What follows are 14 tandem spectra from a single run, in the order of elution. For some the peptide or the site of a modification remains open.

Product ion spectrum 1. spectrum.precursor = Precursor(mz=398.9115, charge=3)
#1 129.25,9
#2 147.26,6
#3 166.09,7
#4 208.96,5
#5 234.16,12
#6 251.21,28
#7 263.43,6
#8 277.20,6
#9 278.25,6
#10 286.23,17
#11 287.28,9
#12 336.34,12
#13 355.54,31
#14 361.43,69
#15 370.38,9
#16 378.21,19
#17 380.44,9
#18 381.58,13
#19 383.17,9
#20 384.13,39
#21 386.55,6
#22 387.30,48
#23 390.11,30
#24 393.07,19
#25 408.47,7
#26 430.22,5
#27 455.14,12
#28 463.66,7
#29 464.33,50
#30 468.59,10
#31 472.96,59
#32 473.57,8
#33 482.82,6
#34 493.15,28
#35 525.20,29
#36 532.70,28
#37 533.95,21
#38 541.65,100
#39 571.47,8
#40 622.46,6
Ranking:
1) IHELEK[+57.0215]IKK, probability 50%
2) IHELEKIK[+57.0215]K, probability 20%
Too few site-determining ions to place the modification firmly.
Annotated peaks (first sequence):
mz,ion
147.26,y1
408.47,y6 2+
472.96,y7 2+
541.65,y8 2+
361.43,y8 3+
251.21,b2
493.15,b4
622.46,b5
525.20,b8 2+
370.38,y3-H2O
393.07,parent-H2O 3+

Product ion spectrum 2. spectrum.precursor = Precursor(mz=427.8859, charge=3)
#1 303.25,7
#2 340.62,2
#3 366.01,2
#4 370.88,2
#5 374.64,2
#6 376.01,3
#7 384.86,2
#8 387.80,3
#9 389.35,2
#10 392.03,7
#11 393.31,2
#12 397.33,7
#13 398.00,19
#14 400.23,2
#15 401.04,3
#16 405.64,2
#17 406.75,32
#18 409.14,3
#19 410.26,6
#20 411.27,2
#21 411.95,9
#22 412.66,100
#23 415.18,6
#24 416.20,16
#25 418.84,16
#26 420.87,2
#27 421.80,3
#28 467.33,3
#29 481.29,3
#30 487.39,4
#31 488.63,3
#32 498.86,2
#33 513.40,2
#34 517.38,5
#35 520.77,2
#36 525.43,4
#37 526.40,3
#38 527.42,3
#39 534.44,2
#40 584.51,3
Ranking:
1) [+57.0215]-TKYETDAIQR, probability 30%
2) TKYE[+57.0215]TDAIQR, probability 20%
3) TK[+57.0215]YETDAIQR, probability 15%
4) TKYETD[+57.0215]AIQR, probability 5%
Too few site-determining ions to place the modification firmly.
Annotated peaks (first sequence):
mz,ion
303.25,y2
416.20,y3
487.39,y4
398.00,b6 2+

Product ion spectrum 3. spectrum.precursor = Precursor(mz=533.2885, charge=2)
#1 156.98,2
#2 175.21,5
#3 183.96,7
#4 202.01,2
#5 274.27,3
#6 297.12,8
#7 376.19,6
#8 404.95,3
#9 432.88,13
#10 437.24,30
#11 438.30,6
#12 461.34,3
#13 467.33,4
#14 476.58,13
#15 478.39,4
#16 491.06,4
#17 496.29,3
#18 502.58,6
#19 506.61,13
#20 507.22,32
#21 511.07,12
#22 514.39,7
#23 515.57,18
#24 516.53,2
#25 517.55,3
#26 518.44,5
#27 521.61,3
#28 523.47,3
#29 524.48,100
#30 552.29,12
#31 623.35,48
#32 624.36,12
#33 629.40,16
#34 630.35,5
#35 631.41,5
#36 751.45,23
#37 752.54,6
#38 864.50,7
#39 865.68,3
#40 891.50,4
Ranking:
1) [+57.0215]-GSLKADYVR, probability 85%
PTMs: carbamidomethylation on the N-terminus
Molecular formula: C46H76N14O15
Monoisotopic mass: 1064.5615 Da
Mass error: +0.9 ppm
Source protein: Myosin regulatory light chain 2, ventricular/cardiac muscle isoform (Myl2, P51667)
Protein positions: 112-120
Residues whose order the peaks leave open: none
Annotated peaks:
mz,ion
175.21,y1
274.27,y2
437.24,y3
552.29,y4
623.35,y5
751.45,y6
864.50,y7
432.88,y7 2+
476.58,y8 2+
202.01,b2
514.39,b5
629.40,b6
891.50,b8
297.12,b3-H2O
496.29,b5-H2O
524.48,parent-H2O 2+
438.30,y3 M+1
624.36,y5 M+1
630.35,b6 M+1
752.54,y6 M+1
865.68,y7 M+1

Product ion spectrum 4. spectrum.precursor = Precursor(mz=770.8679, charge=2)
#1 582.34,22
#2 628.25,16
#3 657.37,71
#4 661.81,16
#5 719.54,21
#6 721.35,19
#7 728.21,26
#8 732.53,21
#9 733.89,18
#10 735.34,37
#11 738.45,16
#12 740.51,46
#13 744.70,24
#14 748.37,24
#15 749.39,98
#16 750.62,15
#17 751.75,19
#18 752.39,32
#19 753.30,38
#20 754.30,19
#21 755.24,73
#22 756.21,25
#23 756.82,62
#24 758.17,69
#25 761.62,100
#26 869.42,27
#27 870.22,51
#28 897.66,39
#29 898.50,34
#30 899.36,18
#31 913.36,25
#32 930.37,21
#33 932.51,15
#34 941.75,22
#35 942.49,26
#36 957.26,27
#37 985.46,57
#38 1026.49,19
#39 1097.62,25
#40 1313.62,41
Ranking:
1) NISEAEEWYK[+57.0215]SK, probability 35%
Annotated peaks:
mz,ion
582.34,y4
897.66,y6
1026.49,y7
1097.62,y8
1313.62,y10
657.37,y10 2+
942.49,b8-NH3
761.62,parent-H2O 2+

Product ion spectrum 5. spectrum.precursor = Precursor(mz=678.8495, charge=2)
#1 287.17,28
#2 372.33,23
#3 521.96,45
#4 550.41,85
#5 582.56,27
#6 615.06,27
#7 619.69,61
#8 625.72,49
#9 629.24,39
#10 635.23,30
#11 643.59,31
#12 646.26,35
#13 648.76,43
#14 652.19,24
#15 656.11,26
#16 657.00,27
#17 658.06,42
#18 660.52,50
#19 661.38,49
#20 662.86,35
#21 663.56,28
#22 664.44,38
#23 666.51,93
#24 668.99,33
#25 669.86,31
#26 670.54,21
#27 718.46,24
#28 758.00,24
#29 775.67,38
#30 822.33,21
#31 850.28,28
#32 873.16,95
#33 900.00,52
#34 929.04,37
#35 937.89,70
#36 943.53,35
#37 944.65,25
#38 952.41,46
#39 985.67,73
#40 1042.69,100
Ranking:
1) AWGPGLETGQVGK[+57.0215], probability 25%
Annotated peaks:
mz,ion
646.26,y6
775.67,y7
1042.69,y10
521.96,y10 2+
550.41,y11 2+
643.59,y12 2+
582.56,b6
287.17,a3

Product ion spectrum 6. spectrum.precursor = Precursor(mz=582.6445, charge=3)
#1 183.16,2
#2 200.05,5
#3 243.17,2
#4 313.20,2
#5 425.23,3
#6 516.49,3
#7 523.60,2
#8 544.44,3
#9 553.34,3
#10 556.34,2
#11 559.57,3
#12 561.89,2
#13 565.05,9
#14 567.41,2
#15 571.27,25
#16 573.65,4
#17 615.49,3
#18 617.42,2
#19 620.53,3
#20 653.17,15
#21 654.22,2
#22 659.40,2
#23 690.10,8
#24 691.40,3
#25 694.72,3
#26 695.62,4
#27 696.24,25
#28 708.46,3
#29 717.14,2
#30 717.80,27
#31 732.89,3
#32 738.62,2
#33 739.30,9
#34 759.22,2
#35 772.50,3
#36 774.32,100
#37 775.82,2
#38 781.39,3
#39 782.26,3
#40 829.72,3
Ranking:
1) AQLEFNQIK[+57.0215]AEIER, probability 35%
Annotated peaks:
mz,ion
617.42,y5
653.17,y10 2+
717.80,y11 2+
774.32,y12 2+
200.05,b2
313.20,b3
565.05,b9 2+
425.23,b4-NH3
571.27,b5-H2O

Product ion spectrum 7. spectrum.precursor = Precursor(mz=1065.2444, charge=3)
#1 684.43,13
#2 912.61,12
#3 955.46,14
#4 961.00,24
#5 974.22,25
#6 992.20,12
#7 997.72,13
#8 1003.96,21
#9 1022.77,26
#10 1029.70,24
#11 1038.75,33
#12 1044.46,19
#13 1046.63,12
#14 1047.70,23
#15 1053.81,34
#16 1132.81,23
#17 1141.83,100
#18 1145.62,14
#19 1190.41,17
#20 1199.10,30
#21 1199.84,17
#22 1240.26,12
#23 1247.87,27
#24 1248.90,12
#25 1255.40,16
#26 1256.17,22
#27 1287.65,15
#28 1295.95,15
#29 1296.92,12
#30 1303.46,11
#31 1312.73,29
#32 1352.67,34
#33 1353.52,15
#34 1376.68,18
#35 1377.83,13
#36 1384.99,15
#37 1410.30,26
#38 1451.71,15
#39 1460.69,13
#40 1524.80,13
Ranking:
1) IAEQELLDASERVQ[+0.9840]LLHTQNTSLINTKK, probability 15%
2) IAEQELLDASERVQLLHTQN[+0.9840]TSLINTKK, probability 10%
Too few site-determining ions to place the modification firmly.
Annotated peaks (first sequence):
mz,ion
1247.87,y11
1384.99,y12
1141.83,y20 2+
1199.10,y21 2+
1256.17,y22 2+
684.43,b6
912.61,b8
1145.62,b20 2+
1352.67,b24 2+
1460.69,b26 2+
1524.80,b27 2+
1190.41,y21-H2O 2+
974.22,b17 2+ or b26 3+
1053.81,y18-H2O 2+ or b10-NH3
1248.90,y11 M+1

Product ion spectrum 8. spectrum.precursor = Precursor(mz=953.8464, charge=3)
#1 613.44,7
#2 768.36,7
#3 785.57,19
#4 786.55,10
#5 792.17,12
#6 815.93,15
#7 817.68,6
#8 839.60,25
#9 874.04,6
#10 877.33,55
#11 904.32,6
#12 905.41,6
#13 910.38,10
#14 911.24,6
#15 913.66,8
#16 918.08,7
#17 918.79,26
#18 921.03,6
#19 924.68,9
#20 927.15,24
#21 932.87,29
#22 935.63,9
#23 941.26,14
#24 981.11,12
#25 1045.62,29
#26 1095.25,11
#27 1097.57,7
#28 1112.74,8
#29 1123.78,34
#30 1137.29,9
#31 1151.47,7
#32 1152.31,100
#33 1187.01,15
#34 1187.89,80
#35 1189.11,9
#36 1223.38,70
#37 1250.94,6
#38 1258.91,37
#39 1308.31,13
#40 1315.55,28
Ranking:
1) MVLAAAGGVEHQ[+0.9840]QLLDLAQKHLSSVSR, probability 40%
2) MVLAAAGGVEHQQ[+0.9840]LLDLAQKHLSSVSR, probability 40%
3) MVLAAAGGVEHQQLLDLAQ[+0.9840]KHLSSVSR, probability 15%
Too few site-determining ions to place the modification firmly.
Source protein: Cytochrome b-c1 complex subunit 1, mitochondrial (Uqcrc1, Q9CZ13)
Protein positions: 229-255
Annotated peaks (first sequence):
mz,ion
785.57,y7
913.66,y8
1112.74,y10
613.44,y11 2+
981.11,y17 2+
1045.62,y18 2+
1095.25,y19 2+
1123.78,y20 2+
1152.31,y21 2+
1187.89,y22 2+
792.17,y22 3+
1223.38,y23 2+
815.93,y23 3+
1258.91,y24 2+
1315.55,y25 2+
877.33,y25 3+
1097.57,b21-H2O 2+
910.38,y26 3+ or b18 2+
786.55,y7 M+1

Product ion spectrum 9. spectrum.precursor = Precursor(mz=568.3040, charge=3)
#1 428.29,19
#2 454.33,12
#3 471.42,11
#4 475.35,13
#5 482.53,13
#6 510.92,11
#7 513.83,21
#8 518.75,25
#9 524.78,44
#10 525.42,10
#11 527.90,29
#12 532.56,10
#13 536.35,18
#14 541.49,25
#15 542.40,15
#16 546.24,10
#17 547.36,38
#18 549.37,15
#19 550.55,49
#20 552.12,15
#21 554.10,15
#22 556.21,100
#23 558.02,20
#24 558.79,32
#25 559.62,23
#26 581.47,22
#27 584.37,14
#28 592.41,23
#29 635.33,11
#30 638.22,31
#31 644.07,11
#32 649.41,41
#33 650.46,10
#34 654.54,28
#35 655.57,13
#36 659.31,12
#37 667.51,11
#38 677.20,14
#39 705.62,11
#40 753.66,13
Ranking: no reliable match

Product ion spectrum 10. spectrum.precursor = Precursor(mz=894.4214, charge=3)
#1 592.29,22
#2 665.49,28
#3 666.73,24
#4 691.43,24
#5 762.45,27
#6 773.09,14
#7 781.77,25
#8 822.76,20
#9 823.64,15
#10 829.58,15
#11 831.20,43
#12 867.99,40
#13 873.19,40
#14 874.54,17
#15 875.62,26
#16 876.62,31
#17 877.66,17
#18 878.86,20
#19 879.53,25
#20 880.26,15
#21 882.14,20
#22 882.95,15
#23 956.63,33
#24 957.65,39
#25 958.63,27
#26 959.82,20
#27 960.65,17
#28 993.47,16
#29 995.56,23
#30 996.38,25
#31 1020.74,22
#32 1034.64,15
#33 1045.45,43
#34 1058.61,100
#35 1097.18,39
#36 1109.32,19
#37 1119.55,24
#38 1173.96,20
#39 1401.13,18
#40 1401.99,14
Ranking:
1) KK[+58.0055]M[+15.9949]DADLSQLQTEVEEAVQEC[+57.0215]R, probability 20%
2) K[+58.0055]KM[+15.9949]DADLSQLQTEVEEAVQEC[+57.0215]R, probability 20%
Too few site-determining ions to place the modification firmly.
Annotated peaks (first sequence):
mz,ion
592.29,y4
691.43,y5
762.45,y6
1119.55,y9
876.62,b7
831.20,b14 2+
996.38,b17 2+
1045.45,b18 2+
874.54,y7-NH3
773.09,b13-H2O 2+
877.66,b7 M+1

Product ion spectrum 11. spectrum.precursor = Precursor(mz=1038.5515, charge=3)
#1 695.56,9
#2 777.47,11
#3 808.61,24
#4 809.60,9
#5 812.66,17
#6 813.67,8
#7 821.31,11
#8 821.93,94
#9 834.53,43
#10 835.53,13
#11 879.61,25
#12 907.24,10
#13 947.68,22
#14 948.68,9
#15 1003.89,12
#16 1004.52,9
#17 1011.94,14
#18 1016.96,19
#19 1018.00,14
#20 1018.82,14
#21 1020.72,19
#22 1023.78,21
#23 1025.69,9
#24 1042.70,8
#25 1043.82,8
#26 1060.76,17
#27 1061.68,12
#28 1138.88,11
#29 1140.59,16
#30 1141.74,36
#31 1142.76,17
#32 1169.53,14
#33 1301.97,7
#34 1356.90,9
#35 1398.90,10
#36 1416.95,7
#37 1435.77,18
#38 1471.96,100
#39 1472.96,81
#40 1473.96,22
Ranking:
1) AYLRDFIYVSQDPKDQLLLGPTYATPK with an M+1 precursor, probability 60%
2) AYLRDFIYVSQDPKDQ[+0.9840]LLLGPTYATPK, probability 15%
3) AYLRDFIYVSQ[+0.9840]DPKDQLLLGPTYATPK, probability 5%
Source protein: Trifunctional enzyme subunit beta, mitochondrial (Hadhb, Q99JY0)
Protein positions: 336-362
Annotated peaks (first sequence):
mz,ion
777.47,y7
834.53,y8
947.68,y9
1060.76,y10
1301.97,y12
1416.95,y13
821.93,y15 2+
879.61,b7
1042.70,b8
1141.74,b9
1356.90,b11
1471.96,b12
1140.59,b19 2+
1398.90,y13-H2O
1025.69,b8-NH3
835.53,y8 M+1
948.68,y9 M+1
1061.68,y10 M+1
1142.76,b9 M+1
1472.96,b12 M+1

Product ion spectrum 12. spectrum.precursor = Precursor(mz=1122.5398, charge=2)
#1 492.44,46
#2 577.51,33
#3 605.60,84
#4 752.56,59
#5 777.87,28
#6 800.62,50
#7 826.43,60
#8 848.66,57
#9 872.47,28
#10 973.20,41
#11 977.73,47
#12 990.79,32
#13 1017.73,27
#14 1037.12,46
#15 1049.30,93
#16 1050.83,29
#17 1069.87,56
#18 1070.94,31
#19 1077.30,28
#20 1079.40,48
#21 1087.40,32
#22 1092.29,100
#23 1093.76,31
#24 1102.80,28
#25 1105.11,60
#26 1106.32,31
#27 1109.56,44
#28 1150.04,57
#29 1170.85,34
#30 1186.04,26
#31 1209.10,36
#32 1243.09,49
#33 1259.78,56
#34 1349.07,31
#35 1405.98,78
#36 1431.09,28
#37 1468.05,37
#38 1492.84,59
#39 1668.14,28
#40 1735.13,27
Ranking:
1) [+43.0058]-TLAYLFSGAQTAEAEASSGGAAK, probability 40%
Annotated peaks:
mz,ion
577.51,y7
777.87,y9
848.66,y10
977.73,y11
1349.07,y15
1405.98,y16
1492.84,y17
1050.83,y22 2+
492.44,b4
605.60,b5
752.56,b6
1468.05,b14
1668.14,b16
1735.13,y19-H2O

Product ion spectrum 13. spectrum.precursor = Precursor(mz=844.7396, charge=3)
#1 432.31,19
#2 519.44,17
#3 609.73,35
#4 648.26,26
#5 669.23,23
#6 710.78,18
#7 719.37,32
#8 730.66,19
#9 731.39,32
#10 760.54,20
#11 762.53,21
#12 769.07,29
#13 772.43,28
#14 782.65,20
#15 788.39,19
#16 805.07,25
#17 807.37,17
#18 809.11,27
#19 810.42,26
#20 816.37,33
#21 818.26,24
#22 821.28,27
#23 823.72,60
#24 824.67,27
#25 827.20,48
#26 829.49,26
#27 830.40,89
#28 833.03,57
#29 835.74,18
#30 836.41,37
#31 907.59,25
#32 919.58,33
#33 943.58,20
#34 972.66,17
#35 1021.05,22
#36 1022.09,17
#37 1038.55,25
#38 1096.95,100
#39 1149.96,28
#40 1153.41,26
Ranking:
1) [+43.0058]-SSMKTLAYLFSGAAAAAEAESGGGGGK, probability 35%
Annotated peaks:
mz,ion
432.31,y6
519.44,y7
648.26,y8
719.37,y9
919.58,y11
762.53,b7
1038.55,b9
807.37,b16 2+
907.59,b18 2+ or b8-H2O

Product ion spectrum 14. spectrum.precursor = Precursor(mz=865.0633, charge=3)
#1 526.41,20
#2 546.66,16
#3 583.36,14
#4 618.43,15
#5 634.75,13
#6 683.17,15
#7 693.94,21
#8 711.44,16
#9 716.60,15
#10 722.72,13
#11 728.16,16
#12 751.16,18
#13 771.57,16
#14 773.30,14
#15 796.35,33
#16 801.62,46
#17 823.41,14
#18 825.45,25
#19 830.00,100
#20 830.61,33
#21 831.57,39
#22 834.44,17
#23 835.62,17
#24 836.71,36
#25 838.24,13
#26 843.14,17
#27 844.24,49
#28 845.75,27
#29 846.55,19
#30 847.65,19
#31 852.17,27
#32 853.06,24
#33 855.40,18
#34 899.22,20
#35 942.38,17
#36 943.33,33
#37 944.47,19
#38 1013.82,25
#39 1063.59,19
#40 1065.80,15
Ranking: no confident match

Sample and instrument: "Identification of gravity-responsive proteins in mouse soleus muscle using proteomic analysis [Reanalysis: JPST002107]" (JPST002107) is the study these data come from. Sampled organism(s): Mus musculus. Enzyme used for proteolysis: trypsin. Peptides were fragmented with CID and the spectra were recorded on LTQ Orbitrap Elite. Fragments were measured at unit resolution, so match them within 0.5 m/z.